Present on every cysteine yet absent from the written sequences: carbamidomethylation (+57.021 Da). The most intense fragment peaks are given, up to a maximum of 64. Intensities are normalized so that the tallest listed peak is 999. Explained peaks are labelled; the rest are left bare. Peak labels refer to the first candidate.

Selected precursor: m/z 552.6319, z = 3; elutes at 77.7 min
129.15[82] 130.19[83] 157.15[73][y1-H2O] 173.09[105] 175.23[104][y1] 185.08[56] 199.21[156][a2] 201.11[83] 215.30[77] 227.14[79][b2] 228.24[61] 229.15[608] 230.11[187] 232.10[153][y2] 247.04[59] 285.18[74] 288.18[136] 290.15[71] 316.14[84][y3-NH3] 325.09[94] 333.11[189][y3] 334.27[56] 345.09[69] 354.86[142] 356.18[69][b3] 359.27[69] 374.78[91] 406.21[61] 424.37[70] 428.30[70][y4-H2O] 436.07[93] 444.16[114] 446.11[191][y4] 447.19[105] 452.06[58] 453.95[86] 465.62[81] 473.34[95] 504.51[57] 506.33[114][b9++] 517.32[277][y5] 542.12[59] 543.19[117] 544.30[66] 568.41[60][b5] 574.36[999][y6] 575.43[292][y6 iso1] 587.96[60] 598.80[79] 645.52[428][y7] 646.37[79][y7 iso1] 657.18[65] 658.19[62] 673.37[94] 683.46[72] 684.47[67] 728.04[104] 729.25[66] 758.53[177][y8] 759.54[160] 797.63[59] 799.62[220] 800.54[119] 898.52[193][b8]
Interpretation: LLEPDCAVLAGAITGR
Probability: 99%
Modifications: only the fixed ones; Protein match: 1-(5-phosphoribosyl)-5-[(5-phosphoribosylamino)methylideneamino] imidazole-4-carboxamide isomerase (hisA, A0A1S1P8S8); Position in protein: 208-223; Measured neutral mass: 1654.874 Da; Order taken from the database: P4-D5, C6-V8

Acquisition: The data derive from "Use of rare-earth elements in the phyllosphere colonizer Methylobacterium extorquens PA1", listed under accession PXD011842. This one is from Methylorubrum extorquens PA1. Sample details: strain: PA1; material: bacterial cells. Peptides were produced with trypsin as the protease. Acquisition: HCD on Orbitrap Fusion. Low-resolution MS/MS; allow 0.5 m/z on fragment masses.